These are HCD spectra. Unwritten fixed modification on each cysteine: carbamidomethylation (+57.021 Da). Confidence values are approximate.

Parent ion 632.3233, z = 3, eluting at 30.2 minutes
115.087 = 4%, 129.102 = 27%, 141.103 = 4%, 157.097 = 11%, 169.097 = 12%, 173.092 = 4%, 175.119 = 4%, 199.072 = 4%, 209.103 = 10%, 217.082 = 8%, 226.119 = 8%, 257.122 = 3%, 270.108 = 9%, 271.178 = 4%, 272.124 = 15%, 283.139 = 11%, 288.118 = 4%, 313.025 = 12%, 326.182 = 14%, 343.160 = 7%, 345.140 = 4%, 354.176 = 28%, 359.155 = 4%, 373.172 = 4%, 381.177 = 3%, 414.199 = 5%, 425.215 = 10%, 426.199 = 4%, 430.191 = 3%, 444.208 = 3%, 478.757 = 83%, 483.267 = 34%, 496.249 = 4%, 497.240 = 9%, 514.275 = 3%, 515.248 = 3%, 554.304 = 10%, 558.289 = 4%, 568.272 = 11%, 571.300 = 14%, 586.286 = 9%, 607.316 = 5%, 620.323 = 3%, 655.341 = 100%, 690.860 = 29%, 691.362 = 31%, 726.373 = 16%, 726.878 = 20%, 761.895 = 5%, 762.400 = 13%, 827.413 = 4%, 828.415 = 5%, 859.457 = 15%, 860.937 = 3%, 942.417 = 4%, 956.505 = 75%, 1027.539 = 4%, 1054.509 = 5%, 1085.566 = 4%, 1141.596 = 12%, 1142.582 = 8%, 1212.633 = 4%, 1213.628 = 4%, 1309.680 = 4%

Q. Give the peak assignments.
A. 129.102 (a_2) | 141.103 (int(AP-CO)) | 157.097 (b_2) | 169.097 (int(AP)) | 173.092 (int(TA)) | 175.119 (y_1) | 199.072 (int(DT-H2O)) | 209.103 (int(AH)) | 217.082 (int(DT)) | 226.119 (int(PAG)) | 257.122 (int(AGGA)) | 270.108 (int(DTA-H2O)) | 272.124 (b_3) | 283.139 (int(PAGG)) | 288.118 (int(DTA)) | 354.176 (int(PAGGA)) | 359.155 (int(DTAA)) | 373.172 (b_4) | 426.199 (b_5-H2O) | 444.208 (b_5) | 478.757 (y_10++) | 483.267 (y_5) | 497.240 (b_6-H2O) | 514.275 (y_11++) | 515.248 (b_6) | 554.304 (y_6) | 558.289 (a_7) | 568.272 (b_7-H2O) | 571.300 (y_13++) | 586.286 (b_7) | 655.341 (y_15++) | 690.860 (y_16++) | 691.362 (y_7) | 726.373 (y_17++) | 726.878 (y_17++ iso1) | 761.895 (y_18++) | 762.400 (y_8) | 859.457 (y_9) | 956.505 (y_10) | 1027.539 (y_11) | 1141.596 (y_13) | 1212.633 (y_14) | 1213.628 (y_14 iso1) | 1309.680 (y_15)

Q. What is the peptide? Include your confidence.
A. GVDTAAAPAGGAPPAHAPGPGR - 0.99

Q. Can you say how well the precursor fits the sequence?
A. A theoretical m/z of 632.3221 puts the error at +1.9 ppm.